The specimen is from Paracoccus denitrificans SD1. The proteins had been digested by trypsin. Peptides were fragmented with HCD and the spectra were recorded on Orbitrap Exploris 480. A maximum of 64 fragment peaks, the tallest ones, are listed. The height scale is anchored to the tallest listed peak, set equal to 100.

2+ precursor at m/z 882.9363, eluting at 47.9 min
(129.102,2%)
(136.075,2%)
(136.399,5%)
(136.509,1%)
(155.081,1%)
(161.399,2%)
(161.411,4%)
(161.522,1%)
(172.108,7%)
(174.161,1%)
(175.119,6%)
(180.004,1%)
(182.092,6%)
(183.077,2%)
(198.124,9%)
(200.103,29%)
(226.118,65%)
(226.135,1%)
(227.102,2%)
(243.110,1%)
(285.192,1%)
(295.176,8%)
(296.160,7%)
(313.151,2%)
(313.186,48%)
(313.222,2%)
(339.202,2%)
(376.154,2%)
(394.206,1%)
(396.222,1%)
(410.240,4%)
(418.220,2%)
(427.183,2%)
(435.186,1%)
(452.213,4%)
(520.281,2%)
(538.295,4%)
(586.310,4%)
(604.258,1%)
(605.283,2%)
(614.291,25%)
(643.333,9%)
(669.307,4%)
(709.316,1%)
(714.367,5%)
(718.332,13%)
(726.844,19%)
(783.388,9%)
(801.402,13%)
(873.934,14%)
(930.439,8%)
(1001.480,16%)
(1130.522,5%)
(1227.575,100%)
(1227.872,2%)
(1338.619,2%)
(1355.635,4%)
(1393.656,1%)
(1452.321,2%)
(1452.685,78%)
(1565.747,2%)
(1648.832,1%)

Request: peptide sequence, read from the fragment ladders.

The precursor appears at m/z 882.9363 with charge 2+; its neutral mass is 1763.858 Da.

Reading from the C-terminal end, the y series starts at water plus a proton (19.018):
y1 175.119: +156.101 = R
y3 418.220: +243.101 = perhaps D + Q, or E + N, or G + W (order unknown)
y5 586.310: +168.090 = perhaps A + P (order unknown)
y6 643.333: +57.023 = G
y7 714.367: +71.034 = A
y8 801.402: +87.035 = S
y9 930.439: +129.037 = E
y10 1001.480: +71.041 = A
y11 1130.522: +129.042 = E
y12 1227.575: +97.053 = P
y13 1355.635: +128.060 = Q
y14 1452.685: +97.050 = P
End of the y ladder to MH+: 312.18 = an unread stretch

b series read N-terminus first; origin at a proton (1.007):
b2 200.103: +199.096 = perhaps A + Q (order unknown)
b3 313.186: +113.083 = L/I
b4 410.240: +97.054 = P
b5 538.295: +128.055 = Q

Combined: (199.096 Da)LPQPEAESAG(168.090 Da)(243.101 Da)R. These steps give only the mass of each gap. L stands for leucine or isoleucine, which have the same mass.

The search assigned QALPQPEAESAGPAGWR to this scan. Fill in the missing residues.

199.096: QA, 199.096 by calculation
168.090: PA, 168.090 by calculation
243.101: GW, 243.101 by calculation
The whole peptide comes to 1763.859 Da, against 1763.858 measured.

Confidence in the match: 0.99
Peak labels: [(155.081, "internal-GP"), (172.108, "a2"), (175.119, "y1"), (182.092, "b2-H2O"), (183.077, "b2-NH3"), (198.124, "internal-PQ-CO"), (200.103, "b2"), (226.118, "internal-PQ"), (227.102, "internal-PE"), (285.192, "a3"), (295.176, "b3-H2O"), (296.160, "b3-NH3"), (313.151, "internal-SAGP"), (313.186, "b3"), (339.202, "internal-LPQ"), (410.240, "b4"), (418.220, "y3"), (427.183, "internal-PEAE"), (452.213, "internal-PQPE"), (538.295, "b5"), (586.310, "y5"), (605.283, "y12-H2O++"), (614.291, "y12++"), (643.333, "y6"), (714.367, "y7"), (718.332, "y14-NH3++"), (726.844, "y14++"), (783.388, "y15++"), (801.402, "y8"), (873.934, "precursor-H2O++"), (930.439, "y9"), (1001.480, "y10"), (1130.522, "y11"), (1227.575, "y12"), (1355.635, "y13"), (1452.685, "y14")]